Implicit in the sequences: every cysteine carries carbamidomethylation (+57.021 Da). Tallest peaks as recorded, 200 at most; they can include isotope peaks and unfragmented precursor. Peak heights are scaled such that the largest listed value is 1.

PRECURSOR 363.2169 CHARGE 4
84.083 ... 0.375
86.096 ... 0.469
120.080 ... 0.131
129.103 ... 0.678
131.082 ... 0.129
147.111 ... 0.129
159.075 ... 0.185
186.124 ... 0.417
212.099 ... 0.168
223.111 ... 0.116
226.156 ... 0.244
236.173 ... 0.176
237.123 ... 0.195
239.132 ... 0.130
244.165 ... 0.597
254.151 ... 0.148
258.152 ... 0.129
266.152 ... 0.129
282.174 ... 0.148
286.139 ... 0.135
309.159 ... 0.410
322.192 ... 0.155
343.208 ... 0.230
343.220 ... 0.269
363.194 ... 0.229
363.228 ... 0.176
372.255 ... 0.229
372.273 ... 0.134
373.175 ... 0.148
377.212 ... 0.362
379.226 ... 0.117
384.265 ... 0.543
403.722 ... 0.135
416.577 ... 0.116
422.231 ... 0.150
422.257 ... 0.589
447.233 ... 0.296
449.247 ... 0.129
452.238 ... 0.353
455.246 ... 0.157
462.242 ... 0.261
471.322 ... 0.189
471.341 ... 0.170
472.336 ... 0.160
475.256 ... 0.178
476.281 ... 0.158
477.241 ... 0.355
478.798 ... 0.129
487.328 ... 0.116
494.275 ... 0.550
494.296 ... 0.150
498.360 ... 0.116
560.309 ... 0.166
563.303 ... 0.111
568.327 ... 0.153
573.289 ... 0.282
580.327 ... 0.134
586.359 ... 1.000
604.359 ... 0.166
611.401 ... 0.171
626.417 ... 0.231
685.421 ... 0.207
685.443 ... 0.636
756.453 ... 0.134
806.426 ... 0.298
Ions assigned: Imm-L/I at 86.096, y_1-H2O at 129.103, y_1 at 147.111, b_2 at 186.124, y_2-H2O at 226.156, y_4^2 at 236.173, y_2 at 244.165, b_3-NH3 at 266.152, internal-AVD at 286.139, y_6^2 at 343.220, y_3 at 372.255, y_8^2 at 422.257, y_4 at 471.322, b_5-NH3 at 477.241, y_9^2 at 478.798, b_5 at 494.275, y_5 at 586.359, y_6 at 685.421, y_7 at 756.453
Suggested sequence: GKPPNISAVDVKPK (very strong)
Theoretical neutral mass: 1448.8351 Da | Precursor error: +2.3 ppm | Explained intensity: 41%

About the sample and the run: The biological source of the sample is Homo sapiens. Recorded for this sample: material: induced pluripotent stem cells; strain: 32R1-P32. Proteins were proteolysed with trypsin. Instrument used: TripleTOF 5600.